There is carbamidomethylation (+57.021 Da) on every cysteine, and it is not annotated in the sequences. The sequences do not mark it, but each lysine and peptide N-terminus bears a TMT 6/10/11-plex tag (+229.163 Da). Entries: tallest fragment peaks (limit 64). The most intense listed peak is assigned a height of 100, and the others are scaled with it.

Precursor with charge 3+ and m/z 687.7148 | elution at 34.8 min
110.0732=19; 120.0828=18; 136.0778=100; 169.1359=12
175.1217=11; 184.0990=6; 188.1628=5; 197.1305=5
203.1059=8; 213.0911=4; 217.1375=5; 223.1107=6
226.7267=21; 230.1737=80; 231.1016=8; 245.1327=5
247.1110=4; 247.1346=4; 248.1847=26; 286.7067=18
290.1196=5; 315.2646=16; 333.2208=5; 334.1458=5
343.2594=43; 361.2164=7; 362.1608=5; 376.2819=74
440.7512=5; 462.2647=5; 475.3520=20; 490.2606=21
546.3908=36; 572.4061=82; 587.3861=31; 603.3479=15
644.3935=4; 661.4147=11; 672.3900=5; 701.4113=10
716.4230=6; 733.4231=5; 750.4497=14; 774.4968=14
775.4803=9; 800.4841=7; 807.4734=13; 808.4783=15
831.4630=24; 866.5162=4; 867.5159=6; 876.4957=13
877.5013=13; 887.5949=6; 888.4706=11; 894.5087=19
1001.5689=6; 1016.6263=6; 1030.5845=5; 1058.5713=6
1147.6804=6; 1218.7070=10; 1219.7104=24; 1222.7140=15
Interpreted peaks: immonium Y (136.08), y3 (572.41), tag ion (230.17), y1 (376.28), b1 (343.26), b3 (587.39), y2 (475.35), b6 (894.51), immonium F (120.08), y3^2 (286.71), a1 (315.26), b4 (750.45), b6-H2O 13C (877.50), b6-H2O (876.50), b5 (807.47), int(PV-CO) (169.14), int(TE) (231.10), int(TE-CO) (203.11), int(PF) (245.13), int(PV) (197.13), int(PF-CO) (217.14), a6 (866.52), int(DP) (213.09)
Peptide call: IPFYGSYTESDPVK 99%
Mods: only the fixed ones; Chemical formula: C91[13C]8H147N17[15N]2O28; Theoretical neutral mass: 2060.0872 Da; Precursor error: +17.1 ppm; Bond coverage: 8 of 13; Neutral mass: 2060.123 Da; Order not shown by the fragments: P2-F3, Y7-D11

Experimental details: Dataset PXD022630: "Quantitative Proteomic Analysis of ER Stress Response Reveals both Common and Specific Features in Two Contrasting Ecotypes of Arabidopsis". Sampled organism(s): Arabidopsis thaliana. Digestion protease: trypsin. Spectra were recorded on Q Exactive using HCD fragmentation.